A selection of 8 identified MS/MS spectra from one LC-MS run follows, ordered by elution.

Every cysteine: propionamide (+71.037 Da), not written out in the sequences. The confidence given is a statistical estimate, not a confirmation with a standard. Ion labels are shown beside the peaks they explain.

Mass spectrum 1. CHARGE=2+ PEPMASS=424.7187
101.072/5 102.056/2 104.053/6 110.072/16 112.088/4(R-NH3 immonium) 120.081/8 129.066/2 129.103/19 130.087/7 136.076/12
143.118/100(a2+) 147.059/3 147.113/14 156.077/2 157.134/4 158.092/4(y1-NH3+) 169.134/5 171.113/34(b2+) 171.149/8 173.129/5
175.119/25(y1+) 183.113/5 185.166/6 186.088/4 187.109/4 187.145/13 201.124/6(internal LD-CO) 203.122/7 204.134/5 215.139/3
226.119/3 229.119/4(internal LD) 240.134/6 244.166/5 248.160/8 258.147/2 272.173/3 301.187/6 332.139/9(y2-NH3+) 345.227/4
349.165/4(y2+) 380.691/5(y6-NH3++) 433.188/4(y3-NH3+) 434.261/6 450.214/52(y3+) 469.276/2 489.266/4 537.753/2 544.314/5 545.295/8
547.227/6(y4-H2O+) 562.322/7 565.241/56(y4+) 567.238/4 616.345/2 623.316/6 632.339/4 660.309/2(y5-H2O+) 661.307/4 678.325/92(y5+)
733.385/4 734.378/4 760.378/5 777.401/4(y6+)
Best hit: AVLDTCR
Estimated confidence: 99%
Runners-up: none
Modifications: only the fixed ones
Precursor error: +0.8 ppm
Matched intensity: 60%
Measured neutral mass: 847.423 Da

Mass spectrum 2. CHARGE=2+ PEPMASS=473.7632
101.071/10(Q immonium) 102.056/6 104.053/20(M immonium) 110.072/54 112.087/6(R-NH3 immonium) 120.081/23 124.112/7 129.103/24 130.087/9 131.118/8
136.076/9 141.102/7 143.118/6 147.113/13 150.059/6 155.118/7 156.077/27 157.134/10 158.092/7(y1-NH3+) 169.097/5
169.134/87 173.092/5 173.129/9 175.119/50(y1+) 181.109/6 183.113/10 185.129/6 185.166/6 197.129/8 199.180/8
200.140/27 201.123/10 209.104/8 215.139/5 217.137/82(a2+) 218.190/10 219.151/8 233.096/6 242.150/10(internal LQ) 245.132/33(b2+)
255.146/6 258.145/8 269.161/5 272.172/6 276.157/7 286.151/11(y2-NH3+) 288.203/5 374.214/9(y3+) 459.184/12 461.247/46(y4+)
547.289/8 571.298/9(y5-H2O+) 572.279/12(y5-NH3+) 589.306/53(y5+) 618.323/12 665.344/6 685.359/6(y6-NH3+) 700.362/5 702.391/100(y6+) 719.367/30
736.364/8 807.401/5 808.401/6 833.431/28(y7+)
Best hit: LMLQSAQR
Estimated confidence: 99%
Runners-up: none
Modifications: none
Precursor error: +5.6 ppm
Matched intensity: 46%
Measured neutral mass: 945.512 Da

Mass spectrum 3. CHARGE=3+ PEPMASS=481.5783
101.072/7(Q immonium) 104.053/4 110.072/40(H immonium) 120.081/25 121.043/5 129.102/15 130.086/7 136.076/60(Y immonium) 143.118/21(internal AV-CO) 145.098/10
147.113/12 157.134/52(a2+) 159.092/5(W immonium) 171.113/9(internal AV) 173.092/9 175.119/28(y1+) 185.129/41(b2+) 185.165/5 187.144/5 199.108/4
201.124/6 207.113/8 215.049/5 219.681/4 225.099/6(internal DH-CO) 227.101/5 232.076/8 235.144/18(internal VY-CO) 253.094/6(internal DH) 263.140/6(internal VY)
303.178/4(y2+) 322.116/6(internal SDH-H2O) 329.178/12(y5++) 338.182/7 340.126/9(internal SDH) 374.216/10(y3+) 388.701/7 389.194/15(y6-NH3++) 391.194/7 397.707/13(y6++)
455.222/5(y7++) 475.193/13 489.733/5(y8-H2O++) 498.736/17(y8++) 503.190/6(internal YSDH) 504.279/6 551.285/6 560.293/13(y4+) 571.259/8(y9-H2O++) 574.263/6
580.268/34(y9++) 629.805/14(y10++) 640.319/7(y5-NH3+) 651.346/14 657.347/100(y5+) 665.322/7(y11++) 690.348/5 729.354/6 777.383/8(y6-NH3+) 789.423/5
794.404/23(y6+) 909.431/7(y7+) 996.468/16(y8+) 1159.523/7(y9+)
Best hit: LAVYSDHPWAQR
Estimated confidence: 99%
Runners-up: none
Modifications: none
Precursor error: +2.0 ppm
Matched intensity: 74%
Measured neutral mass: 1441.713 Da

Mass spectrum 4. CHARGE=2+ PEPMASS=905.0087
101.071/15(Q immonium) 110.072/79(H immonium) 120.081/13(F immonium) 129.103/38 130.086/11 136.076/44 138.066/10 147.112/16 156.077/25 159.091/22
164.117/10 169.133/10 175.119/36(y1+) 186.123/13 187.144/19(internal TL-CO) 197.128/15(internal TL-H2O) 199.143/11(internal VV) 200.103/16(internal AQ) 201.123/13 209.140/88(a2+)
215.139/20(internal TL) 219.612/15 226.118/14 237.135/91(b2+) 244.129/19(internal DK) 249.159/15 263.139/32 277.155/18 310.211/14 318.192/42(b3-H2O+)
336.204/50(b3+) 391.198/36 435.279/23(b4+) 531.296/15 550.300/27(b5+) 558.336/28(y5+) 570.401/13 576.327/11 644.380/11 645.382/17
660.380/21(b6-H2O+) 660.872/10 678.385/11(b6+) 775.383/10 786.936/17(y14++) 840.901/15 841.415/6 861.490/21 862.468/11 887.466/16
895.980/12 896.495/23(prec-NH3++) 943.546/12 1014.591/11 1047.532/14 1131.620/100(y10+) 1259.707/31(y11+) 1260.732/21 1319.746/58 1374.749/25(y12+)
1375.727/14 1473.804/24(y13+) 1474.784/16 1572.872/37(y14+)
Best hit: HVVVDKPFTLDLAQAR
Estimated confidence: 90%
Runners-up: none
Modifications: none
Precursor error: +4.6 ppm
Matched intensity: 57%
Measured neutral mass: 1808.003 Da

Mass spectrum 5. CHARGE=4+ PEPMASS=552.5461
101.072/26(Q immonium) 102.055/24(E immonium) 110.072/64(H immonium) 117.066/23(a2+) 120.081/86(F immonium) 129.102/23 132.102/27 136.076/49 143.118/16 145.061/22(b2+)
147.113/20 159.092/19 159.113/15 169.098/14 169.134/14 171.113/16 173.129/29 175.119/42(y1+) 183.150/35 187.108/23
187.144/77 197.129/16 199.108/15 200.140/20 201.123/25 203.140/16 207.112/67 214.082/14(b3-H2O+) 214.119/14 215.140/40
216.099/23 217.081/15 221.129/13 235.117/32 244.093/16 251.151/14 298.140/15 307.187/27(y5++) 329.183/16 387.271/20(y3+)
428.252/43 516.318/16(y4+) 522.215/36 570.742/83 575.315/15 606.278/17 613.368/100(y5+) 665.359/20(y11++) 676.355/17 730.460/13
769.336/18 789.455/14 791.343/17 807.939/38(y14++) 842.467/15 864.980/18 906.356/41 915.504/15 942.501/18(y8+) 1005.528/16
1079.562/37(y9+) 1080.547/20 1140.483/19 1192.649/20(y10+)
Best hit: GSSFTLSVVHLHNSQPEVIR
Estimated confidence: 99%
Runners-up: none
Modifications: none
Precursor error: +2.6 ppm
Matched intensity: 34%
Measured neutral mass: 2206.155 Da

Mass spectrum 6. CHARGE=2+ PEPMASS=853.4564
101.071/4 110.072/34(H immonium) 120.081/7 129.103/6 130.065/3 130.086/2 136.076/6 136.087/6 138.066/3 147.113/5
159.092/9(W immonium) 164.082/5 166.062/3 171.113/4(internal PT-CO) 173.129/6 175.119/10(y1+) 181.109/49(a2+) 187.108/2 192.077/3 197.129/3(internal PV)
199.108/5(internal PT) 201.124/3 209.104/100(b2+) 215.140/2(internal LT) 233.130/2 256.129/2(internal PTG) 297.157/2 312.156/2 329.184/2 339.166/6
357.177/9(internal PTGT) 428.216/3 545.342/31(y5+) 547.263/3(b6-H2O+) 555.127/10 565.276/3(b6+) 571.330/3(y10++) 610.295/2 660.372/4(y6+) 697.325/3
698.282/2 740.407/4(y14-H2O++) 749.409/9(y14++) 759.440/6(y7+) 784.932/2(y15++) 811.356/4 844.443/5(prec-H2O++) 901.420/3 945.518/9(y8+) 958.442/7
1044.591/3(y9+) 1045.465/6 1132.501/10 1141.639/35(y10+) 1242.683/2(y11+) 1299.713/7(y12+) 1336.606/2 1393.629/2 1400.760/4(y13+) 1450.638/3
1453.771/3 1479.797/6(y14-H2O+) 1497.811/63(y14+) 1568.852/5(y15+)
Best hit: HAPTGTPVWVDGVLTR
Estimated confidence: 99%
Runners-up: none
Modifications: none
Precursor error: +2.0 ppm
Matched intensity: 75%
Measured neutral mass: 1704.898 Da
Probably mixed in: GSLGGGFSSGGFSGGSFSR, 2+, precursor 854.39. Ions: y6+ 610.295, y7+ 697.325, y9+ 901.420, y10+ 958.442, y12+ 1132.501, y14+ 1336.606, y16+ 1450.638

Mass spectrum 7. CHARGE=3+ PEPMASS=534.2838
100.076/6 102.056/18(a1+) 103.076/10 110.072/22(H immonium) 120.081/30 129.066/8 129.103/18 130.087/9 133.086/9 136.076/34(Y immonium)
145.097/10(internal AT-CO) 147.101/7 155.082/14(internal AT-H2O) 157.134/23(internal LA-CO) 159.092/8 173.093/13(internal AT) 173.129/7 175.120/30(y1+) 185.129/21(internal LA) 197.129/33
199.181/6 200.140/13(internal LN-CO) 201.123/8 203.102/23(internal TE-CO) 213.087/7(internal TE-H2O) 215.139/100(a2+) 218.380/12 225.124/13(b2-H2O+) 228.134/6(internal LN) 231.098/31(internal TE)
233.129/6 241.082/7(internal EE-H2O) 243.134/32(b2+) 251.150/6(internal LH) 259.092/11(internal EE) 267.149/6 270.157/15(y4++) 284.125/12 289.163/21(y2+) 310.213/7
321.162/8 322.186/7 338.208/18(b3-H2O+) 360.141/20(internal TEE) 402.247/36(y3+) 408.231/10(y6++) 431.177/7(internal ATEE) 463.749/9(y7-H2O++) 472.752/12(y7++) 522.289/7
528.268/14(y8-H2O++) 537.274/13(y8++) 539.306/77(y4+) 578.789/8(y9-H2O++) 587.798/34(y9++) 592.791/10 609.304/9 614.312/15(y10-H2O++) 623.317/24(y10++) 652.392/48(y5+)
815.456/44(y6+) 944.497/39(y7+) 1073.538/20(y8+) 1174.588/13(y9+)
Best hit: ELLATEEYLHLNR
Estimated confidence: 99%
Runners-up: none
Modifications: none
Precursor error: +2.4 ppm
Matched intensity: 79%
Measured neutral mass: 1599.830 Da

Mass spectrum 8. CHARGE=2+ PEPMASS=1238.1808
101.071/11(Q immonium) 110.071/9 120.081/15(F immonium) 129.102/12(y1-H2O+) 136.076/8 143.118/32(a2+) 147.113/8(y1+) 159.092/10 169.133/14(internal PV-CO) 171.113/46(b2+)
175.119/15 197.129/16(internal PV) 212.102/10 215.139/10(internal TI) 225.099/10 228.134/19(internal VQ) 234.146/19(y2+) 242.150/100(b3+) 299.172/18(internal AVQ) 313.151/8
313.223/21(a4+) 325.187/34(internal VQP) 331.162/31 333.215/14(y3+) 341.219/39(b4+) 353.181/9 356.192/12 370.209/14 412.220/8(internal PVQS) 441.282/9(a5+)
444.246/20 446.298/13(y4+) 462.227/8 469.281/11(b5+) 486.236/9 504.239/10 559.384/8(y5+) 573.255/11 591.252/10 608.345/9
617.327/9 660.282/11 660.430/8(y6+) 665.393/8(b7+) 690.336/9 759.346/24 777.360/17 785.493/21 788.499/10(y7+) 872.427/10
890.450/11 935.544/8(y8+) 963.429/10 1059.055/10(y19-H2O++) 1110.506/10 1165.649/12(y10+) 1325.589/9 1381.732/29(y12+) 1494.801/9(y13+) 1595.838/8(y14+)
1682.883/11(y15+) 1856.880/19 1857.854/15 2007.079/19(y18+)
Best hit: GIAVQPVQSTISEETFQTLLVSK
Estimated confidence: 90%
Runners-up: none
Modifications: none
Precursor error: +8.2 ppm
Matched intensity: 61%
Measured neutral mass: 2474.347 Da

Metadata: Enzyme used for proteolysis: trypsin. The instrument in this experiment was Q Exactive.